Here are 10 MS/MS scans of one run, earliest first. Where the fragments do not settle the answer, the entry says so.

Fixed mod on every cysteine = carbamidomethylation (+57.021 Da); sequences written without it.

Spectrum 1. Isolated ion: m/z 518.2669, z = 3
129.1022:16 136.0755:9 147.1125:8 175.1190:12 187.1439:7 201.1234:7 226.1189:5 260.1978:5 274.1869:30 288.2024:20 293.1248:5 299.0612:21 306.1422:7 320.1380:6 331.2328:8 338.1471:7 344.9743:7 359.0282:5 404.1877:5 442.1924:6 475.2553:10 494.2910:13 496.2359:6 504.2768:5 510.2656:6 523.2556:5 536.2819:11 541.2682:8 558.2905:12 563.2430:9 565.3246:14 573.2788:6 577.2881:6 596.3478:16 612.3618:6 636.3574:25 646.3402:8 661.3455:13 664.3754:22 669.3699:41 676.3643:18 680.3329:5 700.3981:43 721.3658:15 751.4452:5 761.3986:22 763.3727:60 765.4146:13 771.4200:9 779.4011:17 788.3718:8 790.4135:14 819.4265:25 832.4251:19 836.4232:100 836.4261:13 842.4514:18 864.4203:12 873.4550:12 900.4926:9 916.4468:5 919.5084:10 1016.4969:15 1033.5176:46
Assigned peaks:
147.11  y1
260.20  y2
331.23  y3
494.29  y4
565.32  y5
765.41  y7
558.29  b5
788.37  b7
129.10  y1-H2O
442.19  b4-NH3
541.27  b5-NH3
136.08  Y immonium
Rank 1: TNDKVTEEAAYAIK
Probability: 0.90
Modified residues: none | From protein: Isocitrate dehydrogenase [NADP] (CHLRE_04g214500v5, A0A2K3DTT8) | Residues the ladder does not order: T1-V5, T6-E7, E8-A9

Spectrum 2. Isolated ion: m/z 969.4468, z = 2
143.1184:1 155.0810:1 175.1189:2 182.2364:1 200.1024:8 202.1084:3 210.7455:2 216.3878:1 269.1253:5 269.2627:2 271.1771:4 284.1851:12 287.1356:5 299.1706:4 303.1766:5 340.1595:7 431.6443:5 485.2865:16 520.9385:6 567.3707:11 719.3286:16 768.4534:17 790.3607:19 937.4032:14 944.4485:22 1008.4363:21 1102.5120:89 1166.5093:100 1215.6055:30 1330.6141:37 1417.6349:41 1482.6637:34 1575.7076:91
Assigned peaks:
175.12  y1
303.18  y2
719.33  y6
790.36  y7
937.40  y8
1008.44  y9
1166.51  y11
200.10  b3
299.17  b4
1102.51  y11-CH4SO
1330.61  y13-CH4SO
1417.63  b16-H2O
271.18  a4
Rank 1: GAAVSASDISAAM[+15.9949]ASEAEQR
Probability: 0.90
Modified residues: oxidation on M13 | From protein: Magnesium-protoporphyrin IX methyltransferase C-terminal domain-containing protein (CHLRE_12g498550v5, A8JGJ6) | Residues the ladder does not order: G1-A3, S5-I9, S10-A11, S15-E18

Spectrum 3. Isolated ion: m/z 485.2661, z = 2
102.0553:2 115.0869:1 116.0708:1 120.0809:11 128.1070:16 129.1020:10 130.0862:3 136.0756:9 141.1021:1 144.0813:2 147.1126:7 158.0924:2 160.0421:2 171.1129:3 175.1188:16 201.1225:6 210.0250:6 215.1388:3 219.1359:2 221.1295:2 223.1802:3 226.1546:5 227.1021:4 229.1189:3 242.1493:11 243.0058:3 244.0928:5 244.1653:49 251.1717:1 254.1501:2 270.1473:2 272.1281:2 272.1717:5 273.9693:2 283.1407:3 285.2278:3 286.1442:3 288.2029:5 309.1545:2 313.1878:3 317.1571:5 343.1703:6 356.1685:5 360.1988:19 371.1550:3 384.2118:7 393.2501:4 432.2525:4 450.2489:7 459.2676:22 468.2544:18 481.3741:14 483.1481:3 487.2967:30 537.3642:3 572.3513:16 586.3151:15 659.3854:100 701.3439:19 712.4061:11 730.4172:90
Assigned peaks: no assignments
Rank 1: unknown

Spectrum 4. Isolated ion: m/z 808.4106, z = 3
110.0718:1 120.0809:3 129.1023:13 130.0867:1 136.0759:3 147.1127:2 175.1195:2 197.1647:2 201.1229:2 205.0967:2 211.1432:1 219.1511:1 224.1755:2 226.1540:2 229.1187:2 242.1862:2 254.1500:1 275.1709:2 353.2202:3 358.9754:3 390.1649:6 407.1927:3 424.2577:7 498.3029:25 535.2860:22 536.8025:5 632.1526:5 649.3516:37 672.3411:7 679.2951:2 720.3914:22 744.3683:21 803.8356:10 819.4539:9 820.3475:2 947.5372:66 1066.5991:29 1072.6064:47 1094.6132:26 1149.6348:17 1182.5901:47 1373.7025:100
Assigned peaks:
147.11  y1
275.17  y2
535.29  y4
672.34  y5
1182.59  y10
229.12  b2
498.30  b4
947.54  b9
1094.61  b10
129.10  y1-H2O
130.09  y1-NH3
201.12  a2
1066.60  a10
110.07  H immonium
120.08  F immonium
136.08  Y immonium
Rank 1: DILRPPPTGFM[+15.9949]PENVAHPYQK
Probability: 0.90
Modified residues: oxidation on M11 | From protein: Uncharacterized protein (CHLRE_09g402300v5, A8J1J8) | Residues the ladder does not order: D1-I2, L3-R4, P5-G9, P12-A16, P18-Y19

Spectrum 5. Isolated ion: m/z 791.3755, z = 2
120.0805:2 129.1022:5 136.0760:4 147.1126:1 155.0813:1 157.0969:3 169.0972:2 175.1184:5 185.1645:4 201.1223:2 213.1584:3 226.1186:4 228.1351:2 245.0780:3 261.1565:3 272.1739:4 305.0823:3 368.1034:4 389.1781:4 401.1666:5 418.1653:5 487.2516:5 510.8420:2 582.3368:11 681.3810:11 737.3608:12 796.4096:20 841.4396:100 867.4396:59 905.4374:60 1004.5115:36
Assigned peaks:
147.11  y1
905.44  y9
157.10  b2
401.17  b4
841.44  y9-CH4SO
129.10  a2
136.08  Y immonium
Rank 1: GVEDLYPAELSGGM[+15.9949]K
Probability: 0.70

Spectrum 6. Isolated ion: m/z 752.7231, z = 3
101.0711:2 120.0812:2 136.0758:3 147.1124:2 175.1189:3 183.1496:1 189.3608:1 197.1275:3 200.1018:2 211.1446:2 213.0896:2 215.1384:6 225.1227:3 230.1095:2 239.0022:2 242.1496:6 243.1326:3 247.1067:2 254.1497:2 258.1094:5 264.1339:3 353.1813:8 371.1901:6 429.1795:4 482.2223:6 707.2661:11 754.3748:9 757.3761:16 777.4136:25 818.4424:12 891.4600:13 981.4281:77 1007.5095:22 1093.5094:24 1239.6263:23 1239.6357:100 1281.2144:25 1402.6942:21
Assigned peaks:
147.11  y1
777.41  y6
1239.64  y10
1402.69  y11
1007.51  y16^2+
243.13  b2
371.19  b3
757.38  y12-NH3^2+
225.12  b2-H2O
353.18  b3-H2O
482.22  b4-H2O
215.14  a2
197.13  int PV
242.15  int LQ
258.11  int QE
101.07  Q immonium
120.08  F immonium
136.08  Y immonium
Rank 1: ELQELIQYPVEHPEKFEK
Probability: 0.90
Modified residues: none | From protein: Uncharacterized protein (CHLRE_06g269950v5, A8HW56) | Residues the ladder does not order: E1-L2, E4-Q7, P9-H12, P13-E17

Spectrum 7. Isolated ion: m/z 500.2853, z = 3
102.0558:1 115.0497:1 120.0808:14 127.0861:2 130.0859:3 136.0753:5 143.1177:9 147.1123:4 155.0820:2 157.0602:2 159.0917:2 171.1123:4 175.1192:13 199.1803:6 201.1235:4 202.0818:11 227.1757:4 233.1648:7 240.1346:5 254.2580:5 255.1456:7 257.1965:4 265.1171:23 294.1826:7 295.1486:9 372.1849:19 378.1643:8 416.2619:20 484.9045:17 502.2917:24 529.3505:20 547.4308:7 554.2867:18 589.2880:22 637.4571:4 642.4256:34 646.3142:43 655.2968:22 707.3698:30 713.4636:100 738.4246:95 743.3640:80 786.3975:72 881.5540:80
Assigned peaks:
175.12  y1
416.26  y3
529.35  y4
642.43  y5
713.46  y6
881.55  y8
202.08  b2
240.13  int PAA
Rank 1: SNIVGM[+15.9949]PAALLLQR
Probability: 0.99
Modified residues: oxidation on M6 | From protein: Uncharacterized protein (CHLRE_03g182450v5, A8JH65) | Residues the ladder does not order: S1-N2, I3-M6, P7-A8, L12-Q13

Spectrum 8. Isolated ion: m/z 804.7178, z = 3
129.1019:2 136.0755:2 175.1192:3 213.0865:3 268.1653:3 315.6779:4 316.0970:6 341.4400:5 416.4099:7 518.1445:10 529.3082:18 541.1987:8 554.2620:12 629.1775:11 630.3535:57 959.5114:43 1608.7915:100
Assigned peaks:
175.12  y1
529.31  y5
630.35  y6
315.68  y6^2+
959.51  y9
316.10  b3-NH3
268.17  int GPI
Rank 1: QGM[+15.9949]SDEEAFKQSVESITGPISR
Probability: 0.60

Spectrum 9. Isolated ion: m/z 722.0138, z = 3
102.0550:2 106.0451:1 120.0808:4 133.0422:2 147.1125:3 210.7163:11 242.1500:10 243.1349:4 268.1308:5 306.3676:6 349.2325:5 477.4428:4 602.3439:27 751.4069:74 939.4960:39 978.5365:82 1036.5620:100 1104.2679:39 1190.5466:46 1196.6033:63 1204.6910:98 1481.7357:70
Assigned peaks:
147.11  y1
939.50  y9
1036.56  y10
1196.60  y11
102.06  E immonium
120.08  F immonium
133.04  C(cam) immonium
Rank 1: FTQDYAIECPSTGSLFSLK
Probability: 0.60

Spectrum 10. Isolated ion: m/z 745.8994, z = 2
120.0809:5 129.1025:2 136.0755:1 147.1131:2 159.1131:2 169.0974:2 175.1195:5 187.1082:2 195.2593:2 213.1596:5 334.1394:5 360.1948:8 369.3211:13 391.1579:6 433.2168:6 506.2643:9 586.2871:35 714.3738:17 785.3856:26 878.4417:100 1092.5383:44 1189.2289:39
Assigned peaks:
147.11  y1
506.26  y4
878.44  y7
1092.54  y9
213.16  b2
129.10  y1-H2O
159.11  int SV-CO
169.10  int SV-H2O
187.11  int SV
120.08  F immonium
Rank 1: VISVDVPQFMDLK
Probability: 0.90
Modified residues: none | From protein: Elongation factor P (CHLRE_16g691000v5, A0A2K3CSJ6) | Residues the ladder does not order: V1-I2, S3-V4, D5-V6, P7-F9, M10-L12

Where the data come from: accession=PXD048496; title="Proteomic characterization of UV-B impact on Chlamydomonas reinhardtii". Taxonomy: Chlamydomonas reinhardtii. The study examines how UV-B exposure changes the proteome of the green alga Chlamydomonas reinhardtii, with attention to photoprotection and light-harvesting complex proteins. Cells were exposed to UV-B or kept under a UV-B-blocking filter, both under dim white light, for 16 h, in three biological replicates each. Sample details: material: cells, membrane-enriched pellet; treatment: control (UV-B blocked); time: 16 h; medium: High Salt Medium. Proteins were subjected to digestion with trypsin. Data acquired on Q Exactive HF.